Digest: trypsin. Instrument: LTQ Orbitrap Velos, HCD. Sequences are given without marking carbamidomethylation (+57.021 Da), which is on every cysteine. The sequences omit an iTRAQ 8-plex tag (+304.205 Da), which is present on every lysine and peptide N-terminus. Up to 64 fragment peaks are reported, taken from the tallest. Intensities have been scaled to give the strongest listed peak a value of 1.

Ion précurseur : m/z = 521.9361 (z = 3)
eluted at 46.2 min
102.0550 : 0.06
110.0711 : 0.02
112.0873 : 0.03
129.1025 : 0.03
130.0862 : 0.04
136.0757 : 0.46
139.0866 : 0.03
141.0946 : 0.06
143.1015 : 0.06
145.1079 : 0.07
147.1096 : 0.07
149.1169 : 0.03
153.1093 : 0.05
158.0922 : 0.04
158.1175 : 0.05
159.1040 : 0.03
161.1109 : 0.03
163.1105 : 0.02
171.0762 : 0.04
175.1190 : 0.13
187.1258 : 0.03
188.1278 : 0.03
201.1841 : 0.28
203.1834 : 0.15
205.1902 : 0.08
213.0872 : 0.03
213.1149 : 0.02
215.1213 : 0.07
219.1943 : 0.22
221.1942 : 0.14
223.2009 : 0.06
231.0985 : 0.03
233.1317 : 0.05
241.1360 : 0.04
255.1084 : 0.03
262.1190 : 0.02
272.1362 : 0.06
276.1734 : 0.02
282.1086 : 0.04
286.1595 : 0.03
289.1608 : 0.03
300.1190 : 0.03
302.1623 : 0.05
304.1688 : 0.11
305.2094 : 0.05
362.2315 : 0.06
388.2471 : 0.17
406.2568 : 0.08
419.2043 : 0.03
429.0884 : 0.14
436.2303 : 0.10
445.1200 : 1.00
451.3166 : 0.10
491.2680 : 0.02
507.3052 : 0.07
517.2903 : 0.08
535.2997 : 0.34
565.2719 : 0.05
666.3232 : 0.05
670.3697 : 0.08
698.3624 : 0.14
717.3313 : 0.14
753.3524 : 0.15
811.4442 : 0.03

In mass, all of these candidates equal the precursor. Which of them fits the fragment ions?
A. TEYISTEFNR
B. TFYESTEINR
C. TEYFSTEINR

TEYISTEFNR, candidate A.

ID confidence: 99%
Peak labels:
| m/z | ion |
|---|---|
| 102.0550 | immonium E |
| 112.0873 | immonium R-NH3 |
| 136.0757 | immonium Y |
| 158.0922 | y1-NH3 |
| 175.1190 | y1 |
| 272.1362 | y2-NH3 |
| 289.1608 | y2 |
| 305.2094 | cleaved tag |
| 406.2568 | b1 |
| 419.2043 | y3-NH3 |
| 436.2303 | y3 |
| 507.3052 | a2 |
| 517.2903 | b2-H2O |
| 535.2997 | b2 |
| 565.2719 | y4 |
| 666.3232 | y5 |
| 670.3697 | a3 |
| 698.3624 | b3 |
| 753.3524 | y6 |
| 811.4442 | b4 |